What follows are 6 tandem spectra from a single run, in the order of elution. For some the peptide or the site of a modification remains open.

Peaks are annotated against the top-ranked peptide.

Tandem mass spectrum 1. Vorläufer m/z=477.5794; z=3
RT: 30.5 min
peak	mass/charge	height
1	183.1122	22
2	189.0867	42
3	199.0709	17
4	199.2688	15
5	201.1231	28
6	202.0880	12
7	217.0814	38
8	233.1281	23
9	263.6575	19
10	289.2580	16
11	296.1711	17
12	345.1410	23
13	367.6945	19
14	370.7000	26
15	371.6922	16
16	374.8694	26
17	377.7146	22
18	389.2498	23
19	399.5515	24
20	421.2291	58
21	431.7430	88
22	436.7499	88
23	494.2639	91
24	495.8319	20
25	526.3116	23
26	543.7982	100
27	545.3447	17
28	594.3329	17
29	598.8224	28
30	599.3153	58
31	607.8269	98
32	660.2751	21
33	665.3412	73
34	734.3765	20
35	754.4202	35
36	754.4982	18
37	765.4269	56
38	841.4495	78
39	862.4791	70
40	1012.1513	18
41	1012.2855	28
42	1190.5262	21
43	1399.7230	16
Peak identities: y7 2+ = 436.7499, y8 2+ +D = 494.2639, y9 2+ +V = 543.7982, y10 2+ +Q = 607.8269, y11 2+ +D = 665.3412, b2 +TD = 217.0814, b3 +Q = 345.1410, y10-H2O 2+ = 598.8224, y10-NH3 2+ = 599.3153, b2-H2O = 199.0709, a2 = 189.0867
Rank 1: TDQVDVEAELRR
Estimated confidence: 0.90
Alternatives: none in contention
Elemental formula: C58H99N19O23
Residues whose order the peaks leave open: V6-R12

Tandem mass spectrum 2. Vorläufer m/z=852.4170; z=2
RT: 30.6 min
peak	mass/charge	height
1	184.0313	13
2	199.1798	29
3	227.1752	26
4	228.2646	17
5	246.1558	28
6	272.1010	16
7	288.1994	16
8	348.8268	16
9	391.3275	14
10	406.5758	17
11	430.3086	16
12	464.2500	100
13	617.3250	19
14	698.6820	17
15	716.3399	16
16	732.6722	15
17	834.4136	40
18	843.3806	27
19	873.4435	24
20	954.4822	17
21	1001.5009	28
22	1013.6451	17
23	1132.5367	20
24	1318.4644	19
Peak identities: y7 = 617.3250, y10 +ANA = 873.4435, y11 +Q = 1001.5009, y12 +M = 1132.5367, b2 +II = 227.1752, a2 = 199.1798
Rank 1: IIESEMQANAAADAAAK
Estimated confidence: 0.90
Alternatives: none in contention
Elemental formula: C70H118N20O27S
Residues whose order the peaks leave open: E3-E5, A8-A10, A11-K17

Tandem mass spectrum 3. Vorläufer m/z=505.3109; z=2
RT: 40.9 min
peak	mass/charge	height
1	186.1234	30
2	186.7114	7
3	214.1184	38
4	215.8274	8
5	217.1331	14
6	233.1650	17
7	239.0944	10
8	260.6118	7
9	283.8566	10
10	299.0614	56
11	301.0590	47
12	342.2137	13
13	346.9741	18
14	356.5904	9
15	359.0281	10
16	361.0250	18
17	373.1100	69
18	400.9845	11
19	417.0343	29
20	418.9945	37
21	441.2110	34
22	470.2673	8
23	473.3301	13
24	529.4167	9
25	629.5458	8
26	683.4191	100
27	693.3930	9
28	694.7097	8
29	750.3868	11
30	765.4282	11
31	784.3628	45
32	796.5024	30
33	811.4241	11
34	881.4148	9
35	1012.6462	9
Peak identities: y6 = 683.4191, y6 2+ = 342.2137, y7 +L = 796.5024, b2 +NV = 214.1184, a2 = 186.1234
Rank 1: NVLPLLQGR
Estimated confidence: 0.85
Alternatives: another sequence or form 0.15
Elemental formula: C45H80N14O12
Residues whose order the peaks leave open: N1-V2, P4-R9

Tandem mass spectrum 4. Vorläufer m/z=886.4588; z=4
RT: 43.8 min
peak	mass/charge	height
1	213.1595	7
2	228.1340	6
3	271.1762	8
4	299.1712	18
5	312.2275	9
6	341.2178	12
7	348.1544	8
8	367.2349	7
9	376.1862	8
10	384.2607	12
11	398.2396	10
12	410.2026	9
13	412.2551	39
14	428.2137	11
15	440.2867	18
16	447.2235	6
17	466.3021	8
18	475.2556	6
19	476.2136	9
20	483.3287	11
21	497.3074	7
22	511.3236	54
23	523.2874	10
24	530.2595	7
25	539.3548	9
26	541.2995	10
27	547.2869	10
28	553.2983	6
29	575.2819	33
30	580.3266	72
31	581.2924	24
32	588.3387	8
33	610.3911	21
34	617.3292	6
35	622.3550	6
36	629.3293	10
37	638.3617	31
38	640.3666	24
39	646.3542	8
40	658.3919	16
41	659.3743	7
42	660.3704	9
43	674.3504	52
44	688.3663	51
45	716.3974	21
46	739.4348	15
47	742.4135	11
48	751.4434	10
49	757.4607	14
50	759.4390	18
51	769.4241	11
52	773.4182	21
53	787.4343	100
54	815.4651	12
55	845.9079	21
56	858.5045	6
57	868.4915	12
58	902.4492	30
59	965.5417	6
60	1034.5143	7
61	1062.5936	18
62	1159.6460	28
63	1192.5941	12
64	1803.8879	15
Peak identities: y6 = 638.3617, y7 +L = 751.4434, y9 +DV = 965.5417, y10 +P = 1062.5936, y11 +P = 1159.6460, y11 2+ = 580.3266, y15 2+ = 773.4182, b14 2+ = 845.9079, b15 +I = 1803.8879, b15 2+ = 902.4492, b21 2+ = 1192.5941, y10-NH3 2+ = 523.2874, b18-NH3 2+ = 1034.5143, int PPSIGE = 581.2924
Rank 1: (ac)-AHHNEGVNPLRPYYIPPSIGEPPDVLPTPAPR
Estimated confidence: 0.90
Alternatives: none in contention
Elemental formula: C162H244N44O46
Residues whose order the peaks leave open: A1-Y14, S18-E21, D24-V25, P27-R32

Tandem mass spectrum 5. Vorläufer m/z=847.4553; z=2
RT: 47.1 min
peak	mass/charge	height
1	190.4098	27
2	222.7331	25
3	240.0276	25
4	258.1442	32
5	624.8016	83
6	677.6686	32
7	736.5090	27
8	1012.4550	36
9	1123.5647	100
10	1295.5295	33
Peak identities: y9 = 1123.5647, b3 +SAV = 258.1442
Rank 1: SAVLTVPPFYTIEEK
Estimated confidence: 0.60
Alternatives: another sequence or form 0.40

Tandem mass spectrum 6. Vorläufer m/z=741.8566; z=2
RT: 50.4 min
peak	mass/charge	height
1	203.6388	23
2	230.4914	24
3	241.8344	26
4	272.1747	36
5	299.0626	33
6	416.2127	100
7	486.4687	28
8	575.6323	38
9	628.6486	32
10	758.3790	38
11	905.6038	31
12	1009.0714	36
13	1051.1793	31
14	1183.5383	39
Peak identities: y4 = 416.2127, y7 +GWV = 758.3790, y10 +DYF = 1183.5383, a2 = 272.1747
Rank 1: WLDYFGWVPGDK
Estimated confidence: 0.90
Alternatives: none in contention
Elemental formula: C74H95N15O18
Residues whose order the peaks leave open: W1-L2, D3-F5, G6-V8, P9-K12

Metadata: Sample source (organism): Thermochaetoides thermophila. The sample: material: purified mitochondrial complex I. The proteins had been digested by trypsin. Which instrument and fragmentation? Orbitrap Fusion Lumos and HCD.